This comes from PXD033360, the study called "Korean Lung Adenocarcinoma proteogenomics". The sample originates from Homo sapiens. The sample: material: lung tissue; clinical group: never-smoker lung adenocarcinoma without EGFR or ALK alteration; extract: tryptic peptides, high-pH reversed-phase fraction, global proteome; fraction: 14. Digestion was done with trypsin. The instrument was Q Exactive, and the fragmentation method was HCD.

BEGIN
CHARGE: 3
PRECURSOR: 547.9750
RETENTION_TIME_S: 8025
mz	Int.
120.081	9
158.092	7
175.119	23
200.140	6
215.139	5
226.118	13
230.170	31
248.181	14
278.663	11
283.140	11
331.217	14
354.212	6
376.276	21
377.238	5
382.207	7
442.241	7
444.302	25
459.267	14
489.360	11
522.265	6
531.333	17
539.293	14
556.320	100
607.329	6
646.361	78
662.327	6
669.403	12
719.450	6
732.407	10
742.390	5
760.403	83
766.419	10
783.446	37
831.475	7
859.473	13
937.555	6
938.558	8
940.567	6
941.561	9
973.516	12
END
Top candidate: [+229.1629]-TLSDNVNLPQGVR
Confidence: 99%
Modified residues: a TMT 6/10/11-plex tag on the N-terminus
Formula: C67[13C]4H121N20[15N]O23
Monoisotopic mass: 1640.9049 Da
Precursor error: -1.0 ppm
Intensity explained: 81%
Bond coverage: 10 of 12
Protein: Serine/threonine-protein kinase DCLK1 (DCLK1, O15075)
Species: Homo sapiens
Explained peaks:
m/z 175.119: y1
m/z 459.267: y4
m/z 556.320: y5
m/z 278.663: y5^2
m/z 669.403: y6
m/z 783.446: y7
m/z 331.217: b1
m/z 444.302: b2
m/z 531.333: b3
m/z 646.361: b4
m/z 760.403: b5
m/z 859.473: b6
m/z 973.516: b7
m/z 158.092: y1-NH3
m/z 442.241: y4-NH3
m/z 539.293: y5-NH3
m/z 766.419: y7-NH3
m/z 742.390: b5-H2O
m/z 732.407: a5
m/z 831.475: a6
m/z 226.118: int(PQ)
m/z 283.140: int(PQG)
m/z 382.207: int(PQGV)
m/z 230.170: intact tag